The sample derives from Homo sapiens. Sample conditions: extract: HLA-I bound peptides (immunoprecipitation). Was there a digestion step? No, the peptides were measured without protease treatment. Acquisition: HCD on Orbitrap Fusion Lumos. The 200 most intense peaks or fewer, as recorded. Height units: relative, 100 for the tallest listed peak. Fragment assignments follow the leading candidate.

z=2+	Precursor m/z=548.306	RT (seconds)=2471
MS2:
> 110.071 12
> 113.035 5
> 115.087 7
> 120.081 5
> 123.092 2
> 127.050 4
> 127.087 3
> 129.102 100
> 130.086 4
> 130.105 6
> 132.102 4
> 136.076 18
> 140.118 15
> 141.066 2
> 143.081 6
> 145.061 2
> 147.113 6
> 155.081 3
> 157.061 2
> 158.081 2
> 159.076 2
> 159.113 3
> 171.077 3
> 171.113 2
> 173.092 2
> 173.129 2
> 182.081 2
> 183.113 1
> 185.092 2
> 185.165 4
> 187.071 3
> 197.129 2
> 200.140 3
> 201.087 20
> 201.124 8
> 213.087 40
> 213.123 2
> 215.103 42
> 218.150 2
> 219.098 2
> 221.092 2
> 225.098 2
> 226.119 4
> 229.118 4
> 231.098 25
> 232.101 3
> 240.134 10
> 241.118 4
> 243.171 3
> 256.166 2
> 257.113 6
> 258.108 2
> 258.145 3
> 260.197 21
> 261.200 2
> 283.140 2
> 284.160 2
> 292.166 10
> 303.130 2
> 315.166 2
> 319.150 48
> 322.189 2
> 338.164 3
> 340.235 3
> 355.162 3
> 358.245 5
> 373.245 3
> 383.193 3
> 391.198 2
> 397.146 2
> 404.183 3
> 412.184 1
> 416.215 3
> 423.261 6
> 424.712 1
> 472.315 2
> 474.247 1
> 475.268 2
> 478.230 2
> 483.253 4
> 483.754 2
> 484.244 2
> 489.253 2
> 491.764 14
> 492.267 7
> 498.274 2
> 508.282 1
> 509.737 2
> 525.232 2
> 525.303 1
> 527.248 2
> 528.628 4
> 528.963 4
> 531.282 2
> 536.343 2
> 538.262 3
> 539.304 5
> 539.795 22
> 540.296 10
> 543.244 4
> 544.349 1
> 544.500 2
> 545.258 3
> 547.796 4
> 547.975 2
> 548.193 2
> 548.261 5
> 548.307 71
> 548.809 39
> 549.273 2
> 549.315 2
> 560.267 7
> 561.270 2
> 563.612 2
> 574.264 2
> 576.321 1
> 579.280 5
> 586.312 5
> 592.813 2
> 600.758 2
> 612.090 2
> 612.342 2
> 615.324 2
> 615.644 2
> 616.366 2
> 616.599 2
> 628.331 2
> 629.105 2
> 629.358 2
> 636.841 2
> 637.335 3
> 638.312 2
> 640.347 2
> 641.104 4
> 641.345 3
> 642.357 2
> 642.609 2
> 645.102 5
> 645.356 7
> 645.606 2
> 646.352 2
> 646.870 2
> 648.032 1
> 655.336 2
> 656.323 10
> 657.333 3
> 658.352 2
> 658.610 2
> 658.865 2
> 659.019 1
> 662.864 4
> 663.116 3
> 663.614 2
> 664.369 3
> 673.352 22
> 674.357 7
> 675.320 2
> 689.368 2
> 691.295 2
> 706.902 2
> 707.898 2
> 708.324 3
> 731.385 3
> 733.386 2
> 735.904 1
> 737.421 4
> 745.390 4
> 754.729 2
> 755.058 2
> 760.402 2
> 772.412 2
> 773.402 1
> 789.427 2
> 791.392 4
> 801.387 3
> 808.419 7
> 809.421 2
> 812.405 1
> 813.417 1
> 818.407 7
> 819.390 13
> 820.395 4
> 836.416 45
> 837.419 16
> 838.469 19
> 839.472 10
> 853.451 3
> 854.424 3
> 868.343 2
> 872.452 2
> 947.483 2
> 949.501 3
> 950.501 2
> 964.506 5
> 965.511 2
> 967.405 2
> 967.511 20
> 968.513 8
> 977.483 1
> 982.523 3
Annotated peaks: 132.102 [y(1)]; 260.197 [y(2)]; 423.261 [y(3)]; 536.343 [y(4)]; 737.421 [y(6)]; 838.469 [y(7)]; 967.511 [y(8)]; 258.145 [b(2)]; 560.267 [b(5)]; 673.352 [b(6)]; 836.416 [b(7)]; 964.506 [b(8)]; 243.171 [y(2)-NH3]; 949.501 [y(8)-H2O]; 240.134 [b(2)-H2O]; 241.118 [b(2)-NH3]; 215.103 [b(4)-NH3 2+]; 543.244 [b(5)-NH3]; 655.336 [b(6)-H2O]; 656.323 [b(6)-NH3]; 818.407 [b(7)-H2O]; 819.390 [b(7)-NH3]; 947.483 [b(8)-NH3]; 474.247 [b(8)-NH3 2+]; 645.356 [a(6)]; 808.419 [a(7)]; 539.304 [parent-H2O 2+]; 539.795 [parent-NH3 2+]; 548.307 [parent 2+]; 303.130 [internal TSN]; 315.166 [internal SNL]; 391.198 [internal NLY]; 416.215 [internal TSNL]; 478.230 [internal SNLY]; 136.076 [immonium Y]; 261.200 [y(2) isotope]; 540.296 [parent-NH3 2+ isotope]; 548.809 [parent 2+ isotope]; 549.315 [parent 2+ 2nd isotope]; 561.270 [b(5) isotope]; 674.357 [b(6) isotope]; 809.421 [a(7) isotope]; 820.395 [b(7)-NH3 isotope]; 837.419 [b(7) isotope]; 839.472 [y(7) isotope]; 950.501 [y(8)-H2O isotope]; 965.511 [b(8) isotope]; 968.513 [y(8) isotope]
Likeliest peptide: KETSNLYKI (very strong)
PTMs: none; Monoisotopic mass: 1094.5972 Da; Explained intensity: 44%; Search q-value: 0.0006; Neutral mass: 1094.597 Da